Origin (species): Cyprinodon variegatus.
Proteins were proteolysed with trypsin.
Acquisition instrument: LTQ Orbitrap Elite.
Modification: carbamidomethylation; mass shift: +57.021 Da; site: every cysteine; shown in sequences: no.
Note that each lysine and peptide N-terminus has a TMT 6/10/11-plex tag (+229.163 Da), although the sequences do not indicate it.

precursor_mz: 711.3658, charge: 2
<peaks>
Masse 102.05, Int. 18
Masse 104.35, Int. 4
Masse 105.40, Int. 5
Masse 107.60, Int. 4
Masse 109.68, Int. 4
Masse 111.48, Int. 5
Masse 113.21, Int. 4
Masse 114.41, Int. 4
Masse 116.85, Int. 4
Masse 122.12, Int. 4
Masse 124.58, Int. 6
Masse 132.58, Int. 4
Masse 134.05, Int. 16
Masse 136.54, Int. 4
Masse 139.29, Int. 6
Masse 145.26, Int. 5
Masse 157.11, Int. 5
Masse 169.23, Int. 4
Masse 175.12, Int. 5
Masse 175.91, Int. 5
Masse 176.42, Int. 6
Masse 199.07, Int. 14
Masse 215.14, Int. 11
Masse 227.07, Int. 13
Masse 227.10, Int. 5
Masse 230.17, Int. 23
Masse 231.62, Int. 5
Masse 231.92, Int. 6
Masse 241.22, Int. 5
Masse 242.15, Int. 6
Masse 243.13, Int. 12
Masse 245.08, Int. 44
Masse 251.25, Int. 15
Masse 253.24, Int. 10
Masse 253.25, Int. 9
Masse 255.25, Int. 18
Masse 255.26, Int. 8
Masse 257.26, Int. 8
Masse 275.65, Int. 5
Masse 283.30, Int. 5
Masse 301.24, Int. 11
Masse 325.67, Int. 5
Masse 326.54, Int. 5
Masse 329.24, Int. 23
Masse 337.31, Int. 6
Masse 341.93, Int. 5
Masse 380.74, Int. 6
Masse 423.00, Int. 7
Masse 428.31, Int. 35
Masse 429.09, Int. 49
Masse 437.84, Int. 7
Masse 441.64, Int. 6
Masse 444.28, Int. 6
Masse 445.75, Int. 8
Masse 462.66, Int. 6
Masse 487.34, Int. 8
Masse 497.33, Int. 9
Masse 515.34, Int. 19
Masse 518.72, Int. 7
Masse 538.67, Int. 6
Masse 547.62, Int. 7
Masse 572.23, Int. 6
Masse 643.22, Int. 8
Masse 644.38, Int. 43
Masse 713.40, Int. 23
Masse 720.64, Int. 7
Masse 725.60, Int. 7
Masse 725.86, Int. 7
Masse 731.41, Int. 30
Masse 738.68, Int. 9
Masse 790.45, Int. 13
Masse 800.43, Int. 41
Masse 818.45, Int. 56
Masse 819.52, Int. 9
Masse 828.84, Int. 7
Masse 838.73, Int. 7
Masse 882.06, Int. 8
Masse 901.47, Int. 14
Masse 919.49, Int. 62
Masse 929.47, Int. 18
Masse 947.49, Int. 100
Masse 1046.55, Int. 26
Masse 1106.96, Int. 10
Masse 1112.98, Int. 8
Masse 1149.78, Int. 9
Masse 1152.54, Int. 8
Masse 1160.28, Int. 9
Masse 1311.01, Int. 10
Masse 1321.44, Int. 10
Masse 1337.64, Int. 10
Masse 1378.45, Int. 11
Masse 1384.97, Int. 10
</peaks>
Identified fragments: y_1+ 134.05, b_1+ 329.24, b_2+ 428.31, b_3+ 515.34, b_4+ 644.38, b_5+ 731.41, b_6+ 818.45, b_7+ 947.49, b_8+ 1046.55, y_2-H2O+ 245.08, b_3-H2O+ 497.33, b_5-H2O+ 713.40, b_6-H2O+ 800.43, b_7-H2O+ 929.47, a_1+ 301.24, a_3+ 487.34, a_6+ 790.45, a_7+ 919.49, int. IE-CO 215.14, int. IE 243.13, immonium E 102.05, intact tag 230.17
Match: VVSESSEVIED
ID confidence: 99%
Theoretical neutral mass: 1420.7136 Da
Source protein: Keratin 8 (A0A3Q2DAH1)
Organism: Cyprinodon variegatus
Order not shown by the fragments: I9-E10